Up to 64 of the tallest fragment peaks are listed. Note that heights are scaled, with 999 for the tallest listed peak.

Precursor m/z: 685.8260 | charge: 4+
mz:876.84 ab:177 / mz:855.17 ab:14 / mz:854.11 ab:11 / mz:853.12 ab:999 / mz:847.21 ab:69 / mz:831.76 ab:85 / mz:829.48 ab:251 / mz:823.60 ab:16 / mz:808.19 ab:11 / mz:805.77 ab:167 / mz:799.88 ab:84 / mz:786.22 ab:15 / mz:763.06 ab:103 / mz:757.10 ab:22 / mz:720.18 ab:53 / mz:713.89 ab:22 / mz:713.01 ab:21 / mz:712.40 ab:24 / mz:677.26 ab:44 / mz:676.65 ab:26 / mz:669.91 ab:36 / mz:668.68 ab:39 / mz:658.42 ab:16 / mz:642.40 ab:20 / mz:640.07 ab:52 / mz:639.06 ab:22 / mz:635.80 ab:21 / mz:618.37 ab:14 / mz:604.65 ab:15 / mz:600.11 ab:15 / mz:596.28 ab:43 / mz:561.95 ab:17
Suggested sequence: LAAAQEEIEKSM(+15.99)STLNEKENEM(+15.99)GR
Chance of being right: 0.99
Mods: oxidation on M12 and oxidation on M22; Molecular formula: C110H186N32O45S2; Calculated monoisotopic mass: 2739.2691 Da; Error: +2.1 ppm; Backbone bonds with an ion: 6 of 23
Explained peaks: 712.40 y12^2, 829.48 y14^2, 763.06 y19^3, 805.77 y20^3, 853.12 y22^3, 876.84 y23^3

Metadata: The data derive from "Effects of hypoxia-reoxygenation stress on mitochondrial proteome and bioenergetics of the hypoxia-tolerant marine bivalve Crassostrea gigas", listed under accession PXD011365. Origin (species): Magallana gigas. The sample: material: gill mitochondria. For digestion, trypsin was used. Dissociation method: CID. MS2 resolution: low (0.5 m/z tolerance).